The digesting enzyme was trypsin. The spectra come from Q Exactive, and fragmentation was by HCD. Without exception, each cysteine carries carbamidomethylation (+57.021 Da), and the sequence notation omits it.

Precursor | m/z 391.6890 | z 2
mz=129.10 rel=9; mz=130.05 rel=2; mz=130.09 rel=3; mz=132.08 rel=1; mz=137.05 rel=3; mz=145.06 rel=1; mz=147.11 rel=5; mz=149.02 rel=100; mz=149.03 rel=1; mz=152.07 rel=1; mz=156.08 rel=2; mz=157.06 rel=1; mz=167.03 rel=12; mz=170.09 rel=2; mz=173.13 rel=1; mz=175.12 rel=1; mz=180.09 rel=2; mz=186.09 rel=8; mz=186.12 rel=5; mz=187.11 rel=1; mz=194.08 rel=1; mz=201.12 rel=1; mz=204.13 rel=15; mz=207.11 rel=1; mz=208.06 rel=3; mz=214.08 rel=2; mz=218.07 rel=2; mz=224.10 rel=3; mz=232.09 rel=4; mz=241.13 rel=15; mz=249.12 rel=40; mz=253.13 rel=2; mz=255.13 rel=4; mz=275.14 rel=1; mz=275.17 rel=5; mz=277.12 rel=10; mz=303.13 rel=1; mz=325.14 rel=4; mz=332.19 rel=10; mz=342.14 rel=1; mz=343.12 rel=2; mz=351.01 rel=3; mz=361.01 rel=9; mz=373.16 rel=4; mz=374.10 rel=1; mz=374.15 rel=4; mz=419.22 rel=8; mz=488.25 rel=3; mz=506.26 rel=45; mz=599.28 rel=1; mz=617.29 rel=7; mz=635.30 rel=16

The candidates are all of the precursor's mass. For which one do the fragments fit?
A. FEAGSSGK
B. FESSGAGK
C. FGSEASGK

It's B: FESSGAGK. Series b and y, matched ions: 5 for A, 8 for B and 3 for C.

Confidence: 99%
What each peak is: 129.10 y1-H2O, 130.09 y1-NH3, 145.06 internal SG, 147.11 y1, 186.12 y2-H2O, 187.11 y2-NH3, 204.13 y2, 214.08 internal SSG-H2O, 232.09 internal SSG, 249.12 a2, 275.17 y3, 277.12 b2, 303.13 internal SSGA, 332.19 y4, 419.22 y5, 488.25 y6-H2O, 506.26 y6, 617.29 y7-H2O, 635.30 y7